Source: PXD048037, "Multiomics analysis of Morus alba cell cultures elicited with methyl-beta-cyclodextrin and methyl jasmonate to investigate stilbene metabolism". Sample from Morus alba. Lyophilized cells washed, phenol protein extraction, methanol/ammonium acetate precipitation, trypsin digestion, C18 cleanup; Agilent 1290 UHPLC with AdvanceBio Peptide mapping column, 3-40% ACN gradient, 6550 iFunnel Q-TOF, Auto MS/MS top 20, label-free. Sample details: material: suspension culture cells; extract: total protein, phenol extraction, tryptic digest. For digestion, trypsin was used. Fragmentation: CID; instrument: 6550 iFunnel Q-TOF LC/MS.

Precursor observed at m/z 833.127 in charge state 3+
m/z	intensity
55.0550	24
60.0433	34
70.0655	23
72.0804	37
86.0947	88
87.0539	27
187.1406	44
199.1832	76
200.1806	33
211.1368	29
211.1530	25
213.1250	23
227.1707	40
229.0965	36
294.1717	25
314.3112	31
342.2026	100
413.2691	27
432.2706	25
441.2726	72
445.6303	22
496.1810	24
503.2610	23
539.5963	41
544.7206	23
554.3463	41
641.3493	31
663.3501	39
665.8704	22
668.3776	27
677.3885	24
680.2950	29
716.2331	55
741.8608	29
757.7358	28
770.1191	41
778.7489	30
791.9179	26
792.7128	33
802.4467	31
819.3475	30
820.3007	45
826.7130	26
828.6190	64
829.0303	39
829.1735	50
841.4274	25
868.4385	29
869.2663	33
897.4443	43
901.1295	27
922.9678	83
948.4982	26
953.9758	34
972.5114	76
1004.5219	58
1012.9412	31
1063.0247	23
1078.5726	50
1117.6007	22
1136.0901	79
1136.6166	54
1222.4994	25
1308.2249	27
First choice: LLDVIVPHQEHVLPMIPSGGAFK - strong
Chemical formula: C116H185N29O30S
Intensity explained: 40%
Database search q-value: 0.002
Precursor neutral mass: 2496.359 Da
Stretches of unproven order: P7-H11, P14-I16, P17-K23
Identified fragments:
- S immonium, 60.0433
- P immonium, 70.0655
- V immonium, 72.0804
- L/I immonium, 86.0947
- a2, 199.1832
- b3, 342.2026
- b4, 441.2726
- b5, 554.3463
- b11++, 641.3493
- y7, 663.3501
- y13-H2O++, 668.3776
- y21+++, 757.7358
- y17++, 922.9678
- y18++, 972.5114
- y10, 1004.5219
- y20++, 1078.5726
- y11, 1117.6007
- y21++, 1136.0901